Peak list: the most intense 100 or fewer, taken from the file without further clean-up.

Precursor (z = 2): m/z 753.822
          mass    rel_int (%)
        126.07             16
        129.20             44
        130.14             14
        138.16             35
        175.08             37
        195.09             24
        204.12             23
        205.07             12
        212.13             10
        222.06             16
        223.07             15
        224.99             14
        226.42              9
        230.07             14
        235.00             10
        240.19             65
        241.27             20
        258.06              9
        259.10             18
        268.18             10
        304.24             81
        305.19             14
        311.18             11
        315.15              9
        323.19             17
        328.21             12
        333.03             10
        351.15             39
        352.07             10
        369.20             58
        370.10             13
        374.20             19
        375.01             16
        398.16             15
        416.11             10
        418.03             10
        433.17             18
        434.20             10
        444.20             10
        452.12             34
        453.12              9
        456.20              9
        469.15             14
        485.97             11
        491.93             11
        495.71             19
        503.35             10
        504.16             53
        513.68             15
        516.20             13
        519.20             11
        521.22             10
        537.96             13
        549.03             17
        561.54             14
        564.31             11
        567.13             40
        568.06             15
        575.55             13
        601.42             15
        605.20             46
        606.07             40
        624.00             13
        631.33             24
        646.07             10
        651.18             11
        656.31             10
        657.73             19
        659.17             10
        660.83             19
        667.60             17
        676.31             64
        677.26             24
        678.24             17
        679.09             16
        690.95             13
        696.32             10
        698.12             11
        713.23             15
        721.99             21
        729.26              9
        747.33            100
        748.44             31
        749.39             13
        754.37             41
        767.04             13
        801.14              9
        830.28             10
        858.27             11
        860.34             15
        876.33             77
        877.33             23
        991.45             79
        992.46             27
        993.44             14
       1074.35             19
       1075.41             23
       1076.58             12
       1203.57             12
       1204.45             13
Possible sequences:
- [-17.0265]-QKEM[+15.9949]DEAATAEER [99%]
PTMs: ammonia loss on the N-terminus and oxidation on M4
Molecular formula: C59H95N17O27S
Explained intensity: 45%
Protein: Eukaryotic translation initiation factor 4 gamma 1 (Eif4g1, Q6NZJ6)
Location: 869-881
Species: Mus musculus
Measured neutral mass: 1505.629 Da
Residues the ladder does not order: Q1-K2
Peak labels: 175.08 = y1, 212.13 = a2, 222.06 = b2-H2O, 240.19 = b2, 304.24 = y2, 351.15 = b3-H2O, 369.20 = b3, 370.10 = b3 isotope, 374.20 = y7^2, 433.17 = y3, 504.16 = y4, 516.20 = b4, 605.20 = y5, 631.33 = b5, 676.31 = y6, 677.26 = y6 isotope, 747.33 = y7, 748.44 = y7 isotope, 876.33 = y8, 877.33 = y8 isotope, 991.45 = y9, 992.46 = y9 isotope, 1074.35 = b10, 1203.57 = b11

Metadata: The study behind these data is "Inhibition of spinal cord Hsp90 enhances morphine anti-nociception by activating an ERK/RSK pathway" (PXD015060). The specimen is from Mus musculus. The sample: material: spinal cord lysate; extract: SDS-PAGE gel slice, in-gel trypsin digest. Acquired on Orbitrap Fusion Lumos. Fragment masses are of low resolution, good to about 0.5 m/z.